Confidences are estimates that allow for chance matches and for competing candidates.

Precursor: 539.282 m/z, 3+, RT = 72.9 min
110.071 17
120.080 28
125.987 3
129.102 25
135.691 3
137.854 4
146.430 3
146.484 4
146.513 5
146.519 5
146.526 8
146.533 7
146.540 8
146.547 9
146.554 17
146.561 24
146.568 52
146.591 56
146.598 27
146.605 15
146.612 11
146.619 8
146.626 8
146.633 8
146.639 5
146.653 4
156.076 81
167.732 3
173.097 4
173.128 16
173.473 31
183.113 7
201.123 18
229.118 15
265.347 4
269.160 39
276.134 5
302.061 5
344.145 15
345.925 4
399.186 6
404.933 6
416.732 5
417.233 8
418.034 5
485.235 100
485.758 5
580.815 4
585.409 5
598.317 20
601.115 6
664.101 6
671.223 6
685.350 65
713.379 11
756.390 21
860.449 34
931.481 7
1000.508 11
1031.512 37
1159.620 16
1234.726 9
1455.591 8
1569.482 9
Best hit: LDDLKGAFASLSELH
Match confidence: 0.99
Modified residues: none | Formula: C72H114N18O24 | Theoretical neutral mass: 1614.8253 Da | Neutral mass: 1614.824 Da | Residues the ladder does not order: L1-D2, L4-K5, G6-A7, S12-E13
Assigned peaks:
ion	m/z
y1	156.08
y2	269.16
y4	485.24
y5	598.32
y6	685.35
y7	756.39
y10	1031.51
b2	229.12
b3	344.15
b7	713.38
b8	860.45
b9	931.48
b10-H2O	1000.51
a2	201.12
internal GAF	276.13
imm(H)	110.07
imm(F)	120.08

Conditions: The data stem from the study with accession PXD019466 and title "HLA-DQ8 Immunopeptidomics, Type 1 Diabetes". This one is from Homo sapiens. Sample conditions: material: B lymphoblastoid cells (EBV-transformed), HLA-DQ8 immunopurified peptides; extract: anti-HLA-DQ immunoaffinity, acid elution. No protease was used to prepare these peptides. Tandem mass spectra were obtained on Orbitrap Fusion.